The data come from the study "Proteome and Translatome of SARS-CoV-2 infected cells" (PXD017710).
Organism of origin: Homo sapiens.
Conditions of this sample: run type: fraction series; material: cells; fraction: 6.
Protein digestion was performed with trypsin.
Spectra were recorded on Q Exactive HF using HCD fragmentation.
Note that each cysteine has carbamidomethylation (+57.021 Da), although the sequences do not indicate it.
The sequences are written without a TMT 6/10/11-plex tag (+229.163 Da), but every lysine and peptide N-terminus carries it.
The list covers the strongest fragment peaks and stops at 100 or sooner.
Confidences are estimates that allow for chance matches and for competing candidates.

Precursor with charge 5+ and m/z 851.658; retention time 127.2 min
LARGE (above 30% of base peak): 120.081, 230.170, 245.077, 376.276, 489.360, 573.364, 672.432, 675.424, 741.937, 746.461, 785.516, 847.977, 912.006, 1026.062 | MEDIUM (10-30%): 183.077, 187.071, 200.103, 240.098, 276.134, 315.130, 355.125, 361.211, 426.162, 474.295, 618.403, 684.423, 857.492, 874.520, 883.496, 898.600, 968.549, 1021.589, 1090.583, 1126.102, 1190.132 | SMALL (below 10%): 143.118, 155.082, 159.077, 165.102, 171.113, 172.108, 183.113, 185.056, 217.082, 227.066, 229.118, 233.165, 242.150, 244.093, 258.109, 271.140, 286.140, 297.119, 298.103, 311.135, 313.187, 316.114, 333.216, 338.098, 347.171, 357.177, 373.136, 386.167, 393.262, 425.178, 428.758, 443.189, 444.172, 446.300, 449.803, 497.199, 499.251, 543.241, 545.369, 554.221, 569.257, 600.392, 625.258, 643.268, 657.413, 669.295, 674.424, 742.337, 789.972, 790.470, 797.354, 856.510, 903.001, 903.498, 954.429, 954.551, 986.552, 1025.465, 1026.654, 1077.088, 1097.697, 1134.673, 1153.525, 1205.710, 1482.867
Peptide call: MLVVLLQANRDPDAGIDEAQVEQDAQALFQAGELK
Confidence: near certain, 99%
Not ruled out: none
Modifications: only the fixed ones | Elemental formula: C180[13C]8H307N47[15N]2O60S | Theoretical neutral mass: 4253.2408 Da | Share of listed intensity explained: 89% | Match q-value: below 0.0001 | Measured neutral mass: 4253.254 Da | Stretches of unproven order: N9-R10, V21-Q26
Peak labels:
* 120.081 = imm F
* 143.118 = int GI-CO
* 159.077 = int DA-CO
* 171.113 = int GI
* 172.108 = int QA-CO
* 187.071 = int DA
* 200.103 = int QA
* 217.082 = int DE-CO
* 227.066 = int DE-H2O
* 229.118 = int ID
* 230.170 = tag ion
* 240.098 = int EQ-H2O
* 242.150 = int LQ
* 244.093 = int QD
* 245.077 = int DE
* 258.109 = int EQ
* 271.140 = int AQA
* 276.134 = int FQ
* 286.140 = int GID
* 298.103 = int DEA-H2O
* 313.187 = int LQA
* 315.130 = int QDA
* 316.114 = int DEA
* 333.216 = a1
* 347.171 = int FQA
* 355.125 = int EQD-H2O
* 357.177 = int QVE
* 361.211 = b1
* 373.136 = int EQD
* 376.276 = y1
* 386.167 = int DAQA
* 428.758 = y6-H2O²⁺
* 443.189 = int QDAQ
* 444.172 = int DEAQ
* 446.300 = a2
* 474.295 = b2
* 489.360 = y2
* 545.369 = a3
* 569.257 = int PDAGID
* 573.364 = b3
* 600.392 = y3-H2O
* 618.403 = y3
* 657.413 = y4-H2O
* 672.432 = b4
* 675.424 = y4
* 684.423 = b10²⁺
* 741.937 = b11²⁺
* 746.461 = y5
* 785.516 = b5
* 790.470 = b12²⁺
* 847.977 = b13²⁺
* 856.510 = y6-H2O
* 857.492 = y6-NH3
* 874.520 = y6
* 883.496 = b14²⁺
* 898.600 = b6
* 903.001 = b15-H2O²⁺
* 903.498 = b15-NH3²⁺
* 912.006 = b15²⁺
* 968.549 = b16²⁺
* 1021.589 = y7
* 1026.062 = b17²⁺
* 1026.654 = b7
* 1090.583 = b18²⁺
* 1097.697 = b8
* 1126.102 = b19²⁺
* 1134.673 = y8
* 1190.132 = b20²⁺
* 1205.710 = y9
* 1482.867 = b11